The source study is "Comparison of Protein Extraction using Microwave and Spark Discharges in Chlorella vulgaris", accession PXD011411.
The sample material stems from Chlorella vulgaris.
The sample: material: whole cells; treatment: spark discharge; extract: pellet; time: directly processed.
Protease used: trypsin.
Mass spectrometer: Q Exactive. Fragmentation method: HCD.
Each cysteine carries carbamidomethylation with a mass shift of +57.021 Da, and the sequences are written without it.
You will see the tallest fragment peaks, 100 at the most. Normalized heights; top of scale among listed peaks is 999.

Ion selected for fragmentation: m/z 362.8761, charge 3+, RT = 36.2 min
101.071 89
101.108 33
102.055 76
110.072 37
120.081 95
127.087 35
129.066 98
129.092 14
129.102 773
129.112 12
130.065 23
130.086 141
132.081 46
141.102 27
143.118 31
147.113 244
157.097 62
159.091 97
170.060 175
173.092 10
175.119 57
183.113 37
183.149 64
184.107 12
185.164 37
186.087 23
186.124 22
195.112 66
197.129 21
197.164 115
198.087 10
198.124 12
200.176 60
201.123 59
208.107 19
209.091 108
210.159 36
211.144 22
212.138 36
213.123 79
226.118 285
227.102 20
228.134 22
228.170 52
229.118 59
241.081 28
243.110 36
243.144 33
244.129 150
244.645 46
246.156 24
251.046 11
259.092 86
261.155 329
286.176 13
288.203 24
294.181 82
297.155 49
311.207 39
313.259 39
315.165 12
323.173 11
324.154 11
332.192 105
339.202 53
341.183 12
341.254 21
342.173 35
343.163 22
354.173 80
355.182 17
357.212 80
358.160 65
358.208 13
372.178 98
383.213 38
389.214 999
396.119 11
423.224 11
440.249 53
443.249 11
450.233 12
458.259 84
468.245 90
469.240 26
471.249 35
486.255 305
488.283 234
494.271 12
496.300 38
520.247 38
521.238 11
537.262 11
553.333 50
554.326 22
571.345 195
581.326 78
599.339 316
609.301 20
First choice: KVEEIVGANK (99%)
PTMs: none
Molecular formula: C47H83N13O16
Calculated mass: 1085.6081 Da
Mass error: -1.5 ppm
Bonds covered: 8 of 9
From protein: Thioredoxin (D9Q98_007762, A0A9D4THJ6)
Protein's organism: Chlorella vulgaris
Peaks accounted for: 101.071: GA-CO internal, 101.108: a1+, 102.055: imm(E), 129.066: GA internal, 129.102: y1-H2O+, 130.086: y1-NH3+, 147.113: y1+, 157.097: VG internal, 186.087: AN internal, 195.112: y4++, 200.176: a2+, 201.123: VE-CO internal, 210.159: b2-H2O+, 211.144: b2-NH3+, 228.134: VGA internal, 228.170: b2+, 229.118: VE internal, 241.081: EE-H2O internal, 243.110: GAN internal, 243.144: y2-H2O+, 244.129: y2-NH3+, 244.645: y5++, 259.092: EE internal, 261.155: y2+, 315.165: y3-NH3+, 332.192: y3+, 339.202: b3-H2O+, 357.212: b3+, 358.160: VEE internal, 372.178: EEI internal, 389.214: y4+, 458.259: a4+, 468.245: b4-H2O+, 486.255: b4+, 488.283: y5+, 571.345: a5+, 581.326: b5-H2O+, 599.339: b5+